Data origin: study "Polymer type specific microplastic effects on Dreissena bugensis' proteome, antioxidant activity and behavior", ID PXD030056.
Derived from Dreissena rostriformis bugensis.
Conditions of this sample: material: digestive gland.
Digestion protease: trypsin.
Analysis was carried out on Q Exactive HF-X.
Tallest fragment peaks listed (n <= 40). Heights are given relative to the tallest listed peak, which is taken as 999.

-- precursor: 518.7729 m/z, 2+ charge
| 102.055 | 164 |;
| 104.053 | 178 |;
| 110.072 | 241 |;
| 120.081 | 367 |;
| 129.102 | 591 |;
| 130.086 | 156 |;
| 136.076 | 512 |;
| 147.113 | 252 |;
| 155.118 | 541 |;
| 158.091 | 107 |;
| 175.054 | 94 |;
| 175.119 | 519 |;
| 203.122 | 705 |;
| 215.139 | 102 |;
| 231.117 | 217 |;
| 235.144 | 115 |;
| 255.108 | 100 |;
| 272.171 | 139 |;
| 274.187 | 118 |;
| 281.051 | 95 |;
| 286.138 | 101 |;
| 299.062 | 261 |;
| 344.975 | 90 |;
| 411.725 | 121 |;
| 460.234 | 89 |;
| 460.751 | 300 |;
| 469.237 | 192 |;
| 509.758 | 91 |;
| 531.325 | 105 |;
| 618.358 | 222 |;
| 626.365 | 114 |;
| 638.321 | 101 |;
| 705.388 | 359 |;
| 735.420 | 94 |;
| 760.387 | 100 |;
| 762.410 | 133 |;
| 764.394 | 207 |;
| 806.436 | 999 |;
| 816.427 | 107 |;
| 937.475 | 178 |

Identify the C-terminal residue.
Arginine (R).

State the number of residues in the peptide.
Residues: 10.

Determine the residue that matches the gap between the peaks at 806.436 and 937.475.
The observed gap, 131.039, agrees with the residue mass of methionine (M), 131.040.

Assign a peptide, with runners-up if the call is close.
VMTSSSVAVR
Chance of being right: 99%

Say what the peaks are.
104.05 (M immonium) | 158.09 (y1-NH3) | 175.12 (y1) | 203.12 (a2) | 231.12 (b2) | 274.19 (y2) | 460.23 (y9-H2O++) | 469.24 (y9++) | 531.33 (y5) | 618.36 (y6) | 705.39 (y7) | 806.44 (y8) | 937.48 (y9)

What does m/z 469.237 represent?
mz=469.237; ion=y9++; description=the last 9 residues (MTSSSVAVR), charge 2+

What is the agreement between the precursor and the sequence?
Theoretical m/z 518.7764; mass error -6.8 ppm.